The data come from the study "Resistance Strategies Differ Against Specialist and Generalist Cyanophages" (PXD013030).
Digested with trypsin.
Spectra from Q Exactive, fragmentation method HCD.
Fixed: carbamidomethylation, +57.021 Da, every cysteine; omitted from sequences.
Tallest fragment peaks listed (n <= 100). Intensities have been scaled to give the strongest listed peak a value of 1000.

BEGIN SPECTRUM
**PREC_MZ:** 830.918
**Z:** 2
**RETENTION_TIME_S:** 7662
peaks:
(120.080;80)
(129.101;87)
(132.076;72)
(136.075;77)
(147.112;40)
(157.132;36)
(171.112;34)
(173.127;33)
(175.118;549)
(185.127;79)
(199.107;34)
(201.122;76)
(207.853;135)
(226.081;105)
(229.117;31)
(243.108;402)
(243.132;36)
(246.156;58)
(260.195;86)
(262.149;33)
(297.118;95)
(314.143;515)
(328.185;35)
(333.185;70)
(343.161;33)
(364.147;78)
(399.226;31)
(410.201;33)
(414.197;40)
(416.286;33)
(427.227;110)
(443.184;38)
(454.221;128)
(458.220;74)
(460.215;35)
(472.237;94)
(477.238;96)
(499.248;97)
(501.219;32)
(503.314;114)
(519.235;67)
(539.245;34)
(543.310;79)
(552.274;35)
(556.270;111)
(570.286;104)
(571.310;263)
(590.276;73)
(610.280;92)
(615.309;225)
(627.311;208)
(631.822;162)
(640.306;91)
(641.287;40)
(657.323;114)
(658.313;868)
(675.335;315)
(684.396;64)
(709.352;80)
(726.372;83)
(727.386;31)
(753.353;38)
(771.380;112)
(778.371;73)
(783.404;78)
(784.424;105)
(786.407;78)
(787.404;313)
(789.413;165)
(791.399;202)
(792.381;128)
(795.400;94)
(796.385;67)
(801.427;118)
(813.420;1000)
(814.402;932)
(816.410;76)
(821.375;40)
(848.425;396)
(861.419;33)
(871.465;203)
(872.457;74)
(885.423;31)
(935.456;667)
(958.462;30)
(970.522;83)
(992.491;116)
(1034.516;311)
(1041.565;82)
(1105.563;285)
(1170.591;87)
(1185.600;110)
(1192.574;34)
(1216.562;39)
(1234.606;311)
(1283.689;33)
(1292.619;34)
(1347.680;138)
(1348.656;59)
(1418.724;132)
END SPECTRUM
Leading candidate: NQALEAVSGPSM(+15.99)TLAR
Reliability: 99%
Also possible: nothing close
Formula: C68H117N21O25S | Backbone bonds with an ion: 10 of 15 | Stretches of unproven order: N1-Q2, P10-L14
Peak labels: 175.118 = y1; 246.156 = y2; 791.399 = y7; 848.425 = y8; 935.456 = y9; 1034.516 = y10; 1105.563 = y11; 1234.606 = y12; 1347.680 = y13; 1418.724 = y14; 243.108 = b2; 314.143 = b3; 427.227 = b4; 556.270 = b5; 627.311 = b6; 726.372 = b7; 813.420 = b8; 784.424 = y8-CH4SO; 871.465 = y9-CH4SO; 970.522 = y10-CH4SO; 1041.565 = y11-CH4SO; 1283.689 = y13-CH4SO; 226.081 = b2-NH3; 297.118 = b3-NH3; 410.201 = b4-NH3; 539.245 = b5-NH3; 610.280 = b6-NH3; 709.352 = b7-NH3; 795.400 = b8-H2O; 796.385 = b8-NH3; 157.132 = int AL-CO; 171.112 = int AV; 185.127 = int AL; 243.132 = int LE